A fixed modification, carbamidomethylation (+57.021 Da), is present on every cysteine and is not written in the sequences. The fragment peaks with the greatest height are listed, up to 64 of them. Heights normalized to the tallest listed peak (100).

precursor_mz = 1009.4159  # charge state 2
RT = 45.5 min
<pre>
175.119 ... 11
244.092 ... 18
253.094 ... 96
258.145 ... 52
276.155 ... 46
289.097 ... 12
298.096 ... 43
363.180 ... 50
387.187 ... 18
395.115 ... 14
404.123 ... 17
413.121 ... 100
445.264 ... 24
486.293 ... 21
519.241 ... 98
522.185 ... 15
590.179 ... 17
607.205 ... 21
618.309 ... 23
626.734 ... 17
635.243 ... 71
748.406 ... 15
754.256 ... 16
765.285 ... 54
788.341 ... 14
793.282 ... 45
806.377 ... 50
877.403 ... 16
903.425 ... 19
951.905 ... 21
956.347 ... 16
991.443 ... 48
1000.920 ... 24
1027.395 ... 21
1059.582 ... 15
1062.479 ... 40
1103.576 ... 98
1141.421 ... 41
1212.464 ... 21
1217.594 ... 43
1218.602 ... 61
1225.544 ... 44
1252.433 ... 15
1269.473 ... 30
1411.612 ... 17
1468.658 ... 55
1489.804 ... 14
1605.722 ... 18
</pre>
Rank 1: DHCHGWYANAGMVNEEK
Confidence in the match: near certain
Runners-up: none close
PTMs: only the fixed ones; Formula: C85H120N26O28S2; Calculated monoisotopic mass: 2016.8207 Da; Precursor mass error: -1.7 ppm; Cleavages seen: 14 of 16; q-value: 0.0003; Source protein: Complement C4 (LOC106573398, A0ABM3EVL7); Organism: Salmo salar; Order taken from the database: N14-E15, E16-K17
Fragment matches: 276.155 = y2 | 519.241 = y4 | 618.309 = y5 | 806.377 = y7 | 877.403 = y8 | 991.443 = y9 | 1062.479 = y10 | 1225.544 = y11 | 1411.612 = y12 | 1468.658 = y13 | 1605.722 = y14 | 951.905 = y16^2 | 253.094 = b2 | 413.121 = b3 | 607.205 = b5 | 793.282 = b6 | 956.347 = b7 | 1027.395 = b8 | 1141.421 = b9 | 1212.464 = b10 | 1269.473 = b11 | 635.243 = b11^2 | 258.145 = y2-18 | 387.187 = y3-18 | 395.115 = b3-18 | 626.734 = b11-17^2 | 765.285 = a6 | 1000.920 = prec-17^2 | 244.092 = internal NE | 298.096 = internal HC

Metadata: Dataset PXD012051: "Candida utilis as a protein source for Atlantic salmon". Sample origin: Salmo salar. Atlantic salmon were fed a fishmeal control diet or diets with soybean meal and/or Candida utilis yeast to study distal intestine responses and plasma proteome changes. Plasma from four fish per diet (fishmeal, soybean meal, soybean meal plus 200 g/kg C. utilis, fishmeal plus 200 g/kg C. utilis) was sampled after 30 days of feeding and analysed by label-free proteomics. Experimental condition: material: blood plasma. Cleavage enzyme: trypsin. Instrument = Q Exactive.